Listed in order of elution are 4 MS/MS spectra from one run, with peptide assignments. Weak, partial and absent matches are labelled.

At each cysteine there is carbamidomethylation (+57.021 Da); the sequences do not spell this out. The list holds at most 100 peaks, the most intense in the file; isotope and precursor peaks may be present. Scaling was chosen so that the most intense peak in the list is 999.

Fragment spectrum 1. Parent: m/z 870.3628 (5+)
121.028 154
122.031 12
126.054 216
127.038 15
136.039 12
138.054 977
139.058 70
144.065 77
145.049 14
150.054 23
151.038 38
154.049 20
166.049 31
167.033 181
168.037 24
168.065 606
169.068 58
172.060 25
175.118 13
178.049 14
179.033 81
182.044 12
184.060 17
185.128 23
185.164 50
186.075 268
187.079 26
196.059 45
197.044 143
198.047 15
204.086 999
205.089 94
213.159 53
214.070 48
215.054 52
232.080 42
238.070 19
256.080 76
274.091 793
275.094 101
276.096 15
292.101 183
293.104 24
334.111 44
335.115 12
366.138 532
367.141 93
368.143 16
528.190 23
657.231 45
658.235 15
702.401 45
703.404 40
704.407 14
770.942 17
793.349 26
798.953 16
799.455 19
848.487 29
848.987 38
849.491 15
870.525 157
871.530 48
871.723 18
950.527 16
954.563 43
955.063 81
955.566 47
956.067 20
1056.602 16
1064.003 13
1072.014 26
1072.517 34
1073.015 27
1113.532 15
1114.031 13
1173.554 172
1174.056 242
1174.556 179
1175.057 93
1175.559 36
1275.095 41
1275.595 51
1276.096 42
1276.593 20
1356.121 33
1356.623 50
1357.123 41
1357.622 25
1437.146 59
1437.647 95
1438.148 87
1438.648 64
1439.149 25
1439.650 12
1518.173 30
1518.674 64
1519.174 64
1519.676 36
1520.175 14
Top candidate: IALFFCADKAN[Glycan:HexNAc4Hex5NeuAc2]VTEEQMR
Match confidence: good
Modifications: an N-glycan of composition HexNAc4Hex5NeuAc2 on N11
Fragment assignments: 138.05 = ox HexNAc fragment, 139.06 = ox HexNAc fragment iso1, 144.07 = ox HexNAc fragment, 168.07 = ox HexNAc-2H2O, 169.07 = ox HexNAc-2H2O iso1, 175.12 = y1, 185.13 = b2, 186.08 = ox HexNAc-H2O, 187.08 = ox HexNAc-H2O iso1, 204.09 = ox HexNAc, 205.09 = ox HexNAc iso1, 274.09 = ox NeuAc-H2O, 275.09 = ox NeuAc-H2O iso1, 276.10 = ox NeuAc-H2O iso2, 292.10 = ox NeuAc, 293.10 = ox NeuAc iso1, 366.14 = ox HexHexNAc, 367.14 = ox HexHexNAc iso1, 368.14 = ox HexHexNAc iso2, 528.19 = ox Hex2HexNAc, 657.23 = ox HexHexNAcNeuAc, 658.24 = ox HexHexNAcNeuAc iso1, 793.35 = y6, 1072.01 = Y0^2, 1072.52 = Y0^2 iso1, 1073.02 = Y0^2 iso2, 1173.55 = Y1^2, 1174.06 = Y1^2 iso1, 1174.56 = Y1^2 iso2, 1175.06 = Y1^2 iso3, 1275.10 = Y2^2, 1275.60 = Y2^2 iso1, 1276.10 = Y2^2 iso2, 1276.59 = Y2^2 iso3, 1356.12 = Y3^2, 1356.62 = Y3^2 iso1, 1357.12 = Y3^2 iso2, 1357.62 = Y3^2 iso3, 1437.15 = Y4^2, 1437.65 = Y4^2 iso1, 1438.15 = Y4^2 iso2, 1438.65 = Y4^2 iso3, 1518.17 = Y5^2, 1518.67 = Y5^2 iso1, 1519.17 = Y5^2 iso2, 1519.68 = Y5^2 iso3

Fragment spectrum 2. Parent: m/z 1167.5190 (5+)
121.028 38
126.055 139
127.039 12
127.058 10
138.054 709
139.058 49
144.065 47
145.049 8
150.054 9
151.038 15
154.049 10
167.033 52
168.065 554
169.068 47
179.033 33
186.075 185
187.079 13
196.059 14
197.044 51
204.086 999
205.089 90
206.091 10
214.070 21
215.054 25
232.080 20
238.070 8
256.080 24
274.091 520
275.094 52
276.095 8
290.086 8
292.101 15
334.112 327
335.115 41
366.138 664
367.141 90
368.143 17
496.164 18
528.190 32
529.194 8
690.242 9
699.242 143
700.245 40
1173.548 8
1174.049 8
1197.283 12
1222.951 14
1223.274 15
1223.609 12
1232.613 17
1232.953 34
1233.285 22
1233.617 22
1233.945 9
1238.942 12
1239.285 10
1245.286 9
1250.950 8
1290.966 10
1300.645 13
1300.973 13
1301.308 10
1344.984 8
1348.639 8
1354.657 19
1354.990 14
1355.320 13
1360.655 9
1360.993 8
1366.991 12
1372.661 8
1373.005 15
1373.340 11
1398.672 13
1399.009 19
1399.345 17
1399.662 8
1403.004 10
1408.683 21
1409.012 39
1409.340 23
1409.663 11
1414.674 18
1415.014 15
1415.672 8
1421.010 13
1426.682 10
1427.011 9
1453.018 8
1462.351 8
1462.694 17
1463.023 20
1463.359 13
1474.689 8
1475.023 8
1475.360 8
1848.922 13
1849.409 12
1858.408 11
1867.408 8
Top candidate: no peptide assigned

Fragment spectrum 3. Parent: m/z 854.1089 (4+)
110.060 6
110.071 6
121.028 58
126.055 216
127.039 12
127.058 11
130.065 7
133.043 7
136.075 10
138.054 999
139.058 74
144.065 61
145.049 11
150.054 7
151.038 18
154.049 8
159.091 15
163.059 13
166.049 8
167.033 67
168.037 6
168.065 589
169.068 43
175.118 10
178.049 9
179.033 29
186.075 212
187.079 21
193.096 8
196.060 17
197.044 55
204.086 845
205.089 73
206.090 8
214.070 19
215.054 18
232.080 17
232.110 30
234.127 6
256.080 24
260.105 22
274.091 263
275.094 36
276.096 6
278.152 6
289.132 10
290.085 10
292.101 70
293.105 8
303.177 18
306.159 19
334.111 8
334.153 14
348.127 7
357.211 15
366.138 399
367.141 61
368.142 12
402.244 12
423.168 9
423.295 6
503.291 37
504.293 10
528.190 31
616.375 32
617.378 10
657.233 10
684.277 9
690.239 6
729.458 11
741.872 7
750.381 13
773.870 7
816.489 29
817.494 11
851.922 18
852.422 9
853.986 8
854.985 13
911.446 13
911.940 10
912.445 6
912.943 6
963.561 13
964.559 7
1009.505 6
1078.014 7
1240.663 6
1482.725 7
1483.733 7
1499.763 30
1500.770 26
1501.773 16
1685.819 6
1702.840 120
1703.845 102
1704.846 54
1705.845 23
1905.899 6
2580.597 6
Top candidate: CVYNFSILTVQR plus an N-glycan near 1914 Da; its composition is open
Match confidence: good
Fragment assignments: 133.04 = immonium C(cam), 136.08 = immonium Y, 138.05 = ox HexNAc fragment, 139.06 = ox HexNAc fragment iso1, 144.07 = ox HexNAc fragment, 168.07 = ox HexNAc-2H2O, 169.07 = ox HexNAc-2H2O iso1, 186.08 = ox HexNAc-H2O, 187.08 = ox HexNAc-H2O iso1, 204.09 = ox HexNAc, 205.09 = ox HexNAc iso1, 206.09 = ox HexNAc iso2, 232.11 = a2, 260.11 = b2, 274.09 = ox NeuAc-H2O, 275.09 = ox NeuAc-H2O iso1, 276.10 = ox NeuAc-H2O iso2, 292.10 = ox NeuAc, 293.11 = ox NeuAc iso1, 303.18 = y2, 366.14 = ox HexHexNAc, 367.14 = ox HexHexNAc iso1, 368.14 = ox HexHexNAc iso2, 402.24 = y3, 503.29 = y4, 504.29 = y4 iso1, 528.19 = ox Hex2HexNAc, 616.38 = y5, 617.38 = y5 iso1, 729.46 = y6, 750.38 = Y0^2, 816.49 = y7, 817.49 = y7 iso1, 851.92 = Y1^2, 852.42 = Y1^2 iso1, 963.56 = y8, 964.56 = y8 iso1, 1499.76 = Y0, 1500.77 = Y0 iso1, 1501.77 = Y0 iso2, 1702.84 = Y1, 1703.85 = Y1 iso1, 1704.85 = Y1 iso2, 1705.85 = Y1 iso3

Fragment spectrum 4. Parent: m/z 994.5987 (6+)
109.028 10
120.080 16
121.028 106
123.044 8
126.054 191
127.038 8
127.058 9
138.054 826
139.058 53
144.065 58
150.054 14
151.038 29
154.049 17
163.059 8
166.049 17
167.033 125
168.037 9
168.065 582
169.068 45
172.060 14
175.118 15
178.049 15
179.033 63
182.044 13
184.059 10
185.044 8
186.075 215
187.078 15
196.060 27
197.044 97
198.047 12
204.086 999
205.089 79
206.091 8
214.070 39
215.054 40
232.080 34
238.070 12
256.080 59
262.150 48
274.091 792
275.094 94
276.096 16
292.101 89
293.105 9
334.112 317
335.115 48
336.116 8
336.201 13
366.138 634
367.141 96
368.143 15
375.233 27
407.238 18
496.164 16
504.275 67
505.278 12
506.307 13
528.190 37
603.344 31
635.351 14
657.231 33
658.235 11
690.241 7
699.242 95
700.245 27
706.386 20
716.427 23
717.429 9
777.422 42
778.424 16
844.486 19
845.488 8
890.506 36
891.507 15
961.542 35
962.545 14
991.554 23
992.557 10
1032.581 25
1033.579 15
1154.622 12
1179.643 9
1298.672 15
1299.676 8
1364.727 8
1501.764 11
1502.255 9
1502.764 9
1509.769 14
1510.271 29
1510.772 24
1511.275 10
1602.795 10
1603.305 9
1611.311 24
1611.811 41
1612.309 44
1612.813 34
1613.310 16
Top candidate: VVHAVEAALAAFNAQNNGSYFQLVEISR with an N-glycan of about 2944 Da, composition not settled
Match confidence: good
Fragment assignments: 120.08 = immonium F, 138.05 = ox HexNAc fragment, 139.06 = ox HexNAc fragment iso1, 144.07 = ox HexNAc fragment, 168.07 = ox HexNAc-2H2O, 169.07 = ox HexNAc-2H2O iso1, 175.12 = y1, 186.08 = ox HexNAc-H2O, 187.08 = ox HexNAc-H2O iso1, 204.09 = ox HexNAc, 205.09 = ox HexNAc iso1, 206.09 = ox HexNAc iso2, 262.15 = y2, 274.09 = ox NeuAc-H2O, 275.09 = ox NeuAc-H2O iso1, 276.10 = ox NeuAc-H2O iso2, 292.10 = ox NeuAc, 293.11 = ox NeuAc iso1, 336.20 = b3, 366.14 = ox HexHexNAc, 367.14 = ox HexHexNAc iso1, 368.14 = ox HexHexNAc iso2, 375.23 = y3, 407.24 = b4, 504.28 = y4, 505.28 = y4 iso1, 506.31 = b5, 528.19 = ox Hex2HexNAc, 603.34 = y5, 635.35 = b6, 657.23 = ox HexHexNAcNeuAc, 658.24 = ox HexHexNAcNeuAc iso1, 706.39 = b7, 716.43 = y6, 717.43 = y6 iso1, 777.42 = b8, 778.42 = b8 iso1, 844.49 = y7, 845.49 = y7 iso1, 890.51 = b9, 891.51 = b9 iso1, 961.54 = b10, 962.55 = b10 iso1, 991.55 = y8, 992.56 = y8 iso1, 1032.58 = b11, 1033.58 = b11 iso1, 1154.62 = y9, 1298.67 = y11, 1299.68 = y11 iso1, 1509.77 = Y0^2, 1510.27 = Y0^2 iso1, 1510.77 = Y0^2 iso2, 1511.28 = Y0^2 iso3, 1611.31 = Y1^2, 1611.81 = Y1^2 iso1, 1612.31 = Y1^2 iso2, 1612.81 = Y1^2 iso3

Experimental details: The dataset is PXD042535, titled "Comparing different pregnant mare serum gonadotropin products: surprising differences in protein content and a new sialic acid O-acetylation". Organism: Equus caballus. The study compares the protein composition and the site-specific N-glycosylation of four commercial pregnant mare serum gonadotropin (equine chorionic gonadotropin) products by proteomics. Each product is one run, analysed for protein identification and glycopeptides. Conditions of this sample: material: pregnant mare serum gonadotropin product; product: company A. Proteolytic enzyme: trypsin. Spectra were acquired on Q Exactive.